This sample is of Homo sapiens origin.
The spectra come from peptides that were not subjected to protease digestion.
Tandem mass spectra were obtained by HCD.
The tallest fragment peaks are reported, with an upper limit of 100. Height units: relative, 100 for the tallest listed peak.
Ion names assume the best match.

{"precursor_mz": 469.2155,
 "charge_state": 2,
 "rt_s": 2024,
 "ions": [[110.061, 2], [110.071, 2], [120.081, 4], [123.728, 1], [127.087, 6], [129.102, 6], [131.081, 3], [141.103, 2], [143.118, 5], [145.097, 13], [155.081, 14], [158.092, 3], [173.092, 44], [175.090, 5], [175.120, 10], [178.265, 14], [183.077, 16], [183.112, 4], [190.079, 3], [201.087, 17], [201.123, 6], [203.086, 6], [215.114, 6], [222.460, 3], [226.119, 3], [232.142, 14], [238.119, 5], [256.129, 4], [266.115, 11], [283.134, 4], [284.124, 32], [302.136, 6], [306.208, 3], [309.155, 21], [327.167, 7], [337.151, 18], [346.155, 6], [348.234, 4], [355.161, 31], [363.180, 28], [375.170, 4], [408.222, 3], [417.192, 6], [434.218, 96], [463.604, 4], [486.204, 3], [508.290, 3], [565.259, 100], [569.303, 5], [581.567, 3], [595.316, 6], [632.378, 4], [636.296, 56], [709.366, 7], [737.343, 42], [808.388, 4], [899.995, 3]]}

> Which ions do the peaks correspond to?
- 175.120: y1
- 232.142: y2
- 363.180: y3
- 434.218: y4
- 565.259: y5
- 283.134: y5++
- 636.296: y6
- 737.343: y7
- 808.388: y8
- 201.087: b2
- 302.136: b3
- 158.092: y1-NH3
- 215.114: y2-NH3
- 346.155: y3-NH3
- 417.192: y4-NH3
- 183.077: b2-H2O
- 284.124: b3-H2O
- 355.161: b4-H2O
- 486.204: b5-H2O
- 173.092: a2
- 175.090: int AM-CO
- 203.086: int AM
- 375.170: int ATAM

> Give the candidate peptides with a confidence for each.
EATAMAMGR 0.99

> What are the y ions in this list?
y1, y2, y3, y4, y5, y6, y7 and y8.

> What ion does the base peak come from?
The signal at m/z 565.259 is annotated y5: the last 5 residues (MAMGR), charge 1+.

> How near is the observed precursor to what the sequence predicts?
The m/z calculates to 469.2151, so the error is +0.8 ppm.